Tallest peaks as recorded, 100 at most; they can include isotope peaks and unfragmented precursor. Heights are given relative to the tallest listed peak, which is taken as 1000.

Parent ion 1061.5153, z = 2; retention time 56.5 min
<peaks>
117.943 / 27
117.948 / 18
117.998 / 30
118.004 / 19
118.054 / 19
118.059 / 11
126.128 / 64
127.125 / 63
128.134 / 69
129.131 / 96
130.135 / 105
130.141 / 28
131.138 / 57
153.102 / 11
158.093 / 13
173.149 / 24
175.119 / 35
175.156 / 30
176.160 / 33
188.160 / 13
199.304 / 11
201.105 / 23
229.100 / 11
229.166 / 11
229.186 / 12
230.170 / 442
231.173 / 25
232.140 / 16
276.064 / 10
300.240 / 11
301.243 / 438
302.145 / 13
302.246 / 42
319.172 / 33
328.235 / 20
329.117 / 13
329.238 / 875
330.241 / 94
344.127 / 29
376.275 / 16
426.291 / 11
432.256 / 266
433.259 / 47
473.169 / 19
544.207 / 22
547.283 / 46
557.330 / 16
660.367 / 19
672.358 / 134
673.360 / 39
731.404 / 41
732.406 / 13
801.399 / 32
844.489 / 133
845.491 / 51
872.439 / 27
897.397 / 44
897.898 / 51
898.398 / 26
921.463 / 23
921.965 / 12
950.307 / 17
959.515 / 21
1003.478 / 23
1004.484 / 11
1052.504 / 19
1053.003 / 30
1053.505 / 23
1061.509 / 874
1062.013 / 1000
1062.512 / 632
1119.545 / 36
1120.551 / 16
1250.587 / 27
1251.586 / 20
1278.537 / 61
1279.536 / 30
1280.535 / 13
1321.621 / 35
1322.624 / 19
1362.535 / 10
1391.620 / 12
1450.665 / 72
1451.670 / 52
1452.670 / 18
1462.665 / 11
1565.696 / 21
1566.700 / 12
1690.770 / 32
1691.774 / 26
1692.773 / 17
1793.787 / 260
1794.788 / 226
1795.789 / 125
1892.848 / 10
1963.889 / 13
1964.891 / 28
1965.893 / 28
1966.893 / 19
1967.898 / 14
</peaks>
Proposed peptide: (tmt)-VPMDEAMC(cam)DIALDLSGR
Reliability: very high, 99%
Other contenders: n/a
PTMs: a TMT 6/10/11-plex tag on the N-terminus and carbamidomethylation on C8; Monoisotopic mass: 2121.0107 Da; Mass error: +2.5 ppm; Intensity explained: 94%; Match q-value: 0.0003; Protein: Imidazoleglycerol-phosphate dehydratase (hisB, A0A6P1ZGS3); Protein's organism: Oceanidesulfovibrio marinus; Measured neutral mass: 2121.016 Da; Stretches of unproven order: none
Peak identities:
* 126.128 = reporter ion
* 127.125 = reporter ion
* 128.134 = reporter ion
* 129.131 = reporter ion
* 130.135 = reporter ion
* 130.141 = reporter ion
* 131.138 = reporter ion
* 158.093 = y1-NH3
* 175.119 = y1
* 201.105 = int. PM-CO
* 229.100 = int. PM
* 230.170 = intact tag
* 231.173 = intact tag iso1
* 232.140 = y2
* 276.064 = int. C(cam)D
* 301.243 = a1
* 302.145 = y3-NH3
* 302.246 = a1 iso1
* 319.172 = y3
* 329.238 = b1
* 330.241 = b1 iso1
* 344.127 = int. PMD
* 426.291 = b2
* 432.256 = y4
* 433.259 = y4 iso1
* 473.169 = int. PMDE
* 544.207 = int. PMDEA
* 547.283 = y5
* 557.330 = b3
* 660.367 = y6
* 672.358 = b4
* 673.360 = b4 iso1
* 731.404 = y7
* 732.406 = y7 iso1
* 801.399 = b5
* 844.489 = y8
* 845.491 = y8 iso1
* 872.439 = b6
* 897.397 = y16^2
* 897.898 = y16^2 iso1
* 898.398 = y16^2 iso2
* 959.515 = y9
* 1003.478 = b7
* 1004.484 = b7 iso1
* 1052.504 = p-H2O^2
* 1053.003 = p-NH3^2
* 1053.505 = p-NH3^2 iso1
* 1061.509 = p^2
* 1062.013 = p^2 iso1
* 1062.512 = p^2 iso2
* 1119.545 = y10
* 1120.551 = y10 iso1
* 1250.587 = y11
* 1251.586 = y11 iso1
* 1278.537 = b9
* 1279.536 = b9 iso1
* 1280.535 = b9 iso2
* 1321.621 = y12
* 1322.624 = y12 iso1
* 1391.620 = b10
* 1450.665 = y13
* 1451.670 = y13 iso1
* 1452.670 = y13 iso2
* 1462.665 = b11
* 1565.696 = y14
* 1566.700 = y14 iso1
* 1690.770 = b13
* 1691.774 = b13 iso1
* 1692.773 = b13 iso2
* 1793.787 = y16
* 1794.788 = y16 iso1
* 1795.789 = y16 iso2

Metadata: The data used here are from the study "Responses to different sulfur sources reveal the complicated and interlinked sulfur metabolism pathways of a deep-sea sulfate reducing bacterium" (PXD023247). Sampled organism(s): Oceanidesulfovibrio marinus. Enzyme: trypsin. Setup: Q Exactive Plus, HCD.